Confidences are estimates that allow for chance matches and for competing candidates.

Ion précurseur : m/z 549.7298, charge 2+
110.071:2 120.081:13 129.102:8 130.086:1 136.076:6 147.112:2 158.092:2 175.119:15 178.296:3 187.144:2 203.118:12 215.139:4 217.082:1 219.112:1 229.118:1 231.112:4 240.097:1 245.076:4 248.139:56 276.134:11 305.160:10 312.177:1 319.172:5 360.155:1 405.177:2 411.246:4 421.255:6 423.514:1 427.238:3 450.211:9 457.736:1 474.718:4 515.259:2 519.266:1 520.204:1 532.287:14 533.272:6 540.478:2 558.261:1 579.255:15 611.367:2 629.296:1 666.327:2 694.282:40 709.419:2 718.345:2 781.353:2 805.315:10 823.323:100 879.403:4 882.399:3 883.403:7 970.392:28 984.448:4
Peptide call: [+57.0215]-AFEDEMSGR
Confidence in the match: 0.85
Modified residues: carbamidomethylation on the N-terminus
Elemental formula: C44H67N13O18S
Intensity explained: 70%
Cleavages seen: 7 of 8
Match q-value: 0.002
Assignments: [(823.323, "y7"), (248.139, "a2"), (694.282, "y6"), (970.392, "y8"), (579.255, "y5"), (175.119, "y1"), (120.081, "F immonium"), (276.134, "b2"), (805.315, "y7-H2O"), (450.211, "y4"), (319.172, "y3"), (245.076, "int(ED)"), (405.177, "b3"), (158.092, "y1-NH3"), (217.082, "int(ED-CO)"), (520.204, "b4")]

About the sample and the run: The sample was prepared from Homo sapiens. Sample conditions: strain: Jurkat T cells with Raji B cells; material: cell lysate; extract: Strep-Tactin affinity purification of PD-1 complexes. The digesting enzyme was trypsin. Instrument | Orbitrap Fusion Lumos. Peaks come from MaxQuant's processed lists, in which most multiply charged fragments are given as 1+.